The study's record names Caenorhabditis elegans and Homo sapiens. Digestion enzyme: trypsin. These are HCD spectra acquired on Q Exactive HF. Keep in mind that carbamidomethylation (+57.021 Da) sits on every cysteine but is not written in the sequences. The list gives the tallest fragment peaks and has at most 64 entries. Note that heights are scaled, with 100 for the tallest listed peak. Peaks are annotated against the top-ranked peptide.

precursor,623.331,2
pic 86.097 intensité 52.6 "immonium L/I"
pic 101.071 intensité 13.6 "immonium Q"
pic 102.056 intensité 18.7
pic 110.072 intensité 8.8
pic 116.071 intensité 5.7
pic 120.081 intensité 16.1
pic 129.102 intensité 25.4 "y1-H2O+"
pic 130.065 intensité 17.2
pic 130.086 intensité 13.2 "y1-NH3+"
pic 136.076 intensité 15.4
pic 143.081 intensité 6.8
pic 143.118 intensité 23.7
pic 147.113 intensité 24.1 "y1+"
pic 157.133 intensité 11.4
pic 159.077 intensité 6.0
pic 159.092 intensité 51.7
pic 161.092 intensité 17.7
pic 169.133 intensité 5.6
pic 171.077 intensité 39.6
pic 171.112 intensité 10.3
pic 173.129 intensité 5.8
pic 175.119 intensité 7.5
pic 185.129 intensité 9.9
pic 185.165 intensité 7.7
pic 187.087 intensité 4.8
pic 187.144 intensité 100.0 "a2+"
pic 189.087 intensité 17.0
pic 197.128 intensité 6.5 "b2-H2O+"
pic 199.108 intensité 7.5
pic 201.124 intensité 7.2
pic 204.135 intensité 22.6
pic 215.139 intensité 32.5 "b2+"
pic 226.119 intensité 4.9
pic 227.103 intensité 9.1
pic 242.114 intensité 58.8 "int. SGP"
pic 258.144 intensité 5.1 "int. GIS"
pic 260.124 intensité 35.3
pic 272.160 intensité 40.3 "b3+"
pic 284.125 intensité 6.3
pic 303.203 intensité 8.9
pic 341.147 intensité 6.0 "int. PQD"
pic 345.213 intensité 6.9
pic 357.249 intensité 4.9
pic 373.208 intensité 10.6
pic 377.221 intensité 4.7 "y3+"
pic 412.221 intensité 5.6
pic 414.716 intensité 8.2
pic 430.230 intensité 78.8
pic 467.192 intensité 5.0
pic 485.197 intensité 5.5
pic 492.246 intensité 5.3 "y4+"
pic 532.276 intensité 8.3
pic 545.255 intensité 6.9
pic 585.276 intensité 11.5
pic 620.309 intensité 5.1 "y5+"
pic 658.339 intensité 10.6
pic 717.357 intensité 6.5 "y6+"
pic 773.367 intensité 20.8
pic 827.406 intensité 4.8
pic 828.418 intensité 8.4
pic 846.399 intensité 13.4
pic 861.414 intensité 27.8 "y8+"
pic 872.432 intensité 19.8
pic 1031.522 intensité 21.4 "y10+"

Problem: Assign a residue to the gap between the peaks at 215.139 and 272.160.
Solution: That is a gap of 57.021, so it matches glycine (G) (residue mass 57.021).

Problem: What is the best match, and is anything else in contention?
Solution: TLGISGPQDVMK
P(correct): 99%
Other contenders: none in contention
Another precursor seems to contribute: TSALVDLDPEGK, 2+, precursor 622.82. Ions: b2+ 189.087, y2+ 204.135, b3+ 260.124, b4+ 373.208, y4+ 430.230, y5+ 545.255, y6+ 658.339, y7+ 773.367, y8+ 872.432